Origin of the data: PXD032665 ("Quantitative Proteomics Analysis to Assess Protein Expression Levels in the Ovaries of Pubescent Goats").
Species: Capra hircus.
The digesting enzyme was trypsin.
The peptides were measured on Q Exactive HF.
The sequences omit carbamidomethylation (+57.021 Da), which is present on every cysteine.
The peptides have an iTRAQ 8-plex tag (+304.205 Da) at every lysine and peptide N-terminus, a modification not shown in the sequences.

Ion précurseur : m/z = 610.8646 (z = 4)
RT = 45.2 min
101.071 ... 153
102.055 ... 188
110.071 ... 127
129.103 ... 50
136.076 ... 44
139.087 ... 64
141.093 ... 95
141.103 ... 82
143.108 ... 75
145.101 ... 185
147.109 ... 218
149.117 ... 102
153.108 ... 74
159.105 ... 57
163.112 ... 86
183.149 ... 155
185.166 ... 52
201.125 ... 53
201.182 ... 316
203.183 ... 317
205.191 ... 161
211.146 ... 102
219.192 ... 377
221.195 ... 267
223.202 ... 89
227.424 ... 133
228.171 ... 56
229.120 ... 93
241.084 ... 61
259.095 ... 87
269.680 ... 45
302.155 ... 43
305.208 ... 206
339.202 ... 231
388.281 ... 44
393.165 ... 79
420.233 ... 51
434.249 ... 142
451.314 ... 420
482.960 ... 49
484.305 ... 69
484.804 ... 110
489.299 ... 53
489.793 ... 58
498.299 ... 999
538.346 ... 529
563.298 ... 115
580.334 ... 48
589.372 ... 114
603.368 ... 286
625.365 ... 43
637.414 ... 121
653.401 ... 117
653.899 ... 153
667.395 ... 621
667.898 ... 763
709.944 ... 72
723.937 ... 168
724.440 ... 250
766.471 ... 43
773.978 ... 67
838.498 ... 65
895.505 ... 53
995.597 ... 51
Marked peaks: 451.31 = y(1) +K, 538.35 = y(2) +S, 269.68 = y(2)^2+, 637.41 = y(3) +V, 766.47 = y(4) +E, 895.51 = y(5) +E, 434.25 = b(1) +E, 563.30 = b(2) +E, 995.60 = b(3) +K, 498.30 = b(3)^2+, 603.37 = b(5)^2+ +PL, 667.40 = b(6)^2+ +Q, 723.94 = b(7)^2+ +L, 489.30 = b(3)-H2O^2+, 489.79 = b(3)-NH3^2+, 339.20 = internal PLQ, 101.07 = Q immonium, 102.06 = E immonium, 305.21 = intact tag, 667.90 = b(6)^2+ M+1, 724.44 = b(7)^2+ M+1
Call: EEKPLQLVEEVSK
Reliability: 0.99
Lower-ranked matches: none close
Mods: only the fixed ones
Formula: C88[13C]21H186N25[15N]3O33
Theoretical neutral mass: 2439.4353 Da
Error: -2.4 ppm
Matched intensity: 54%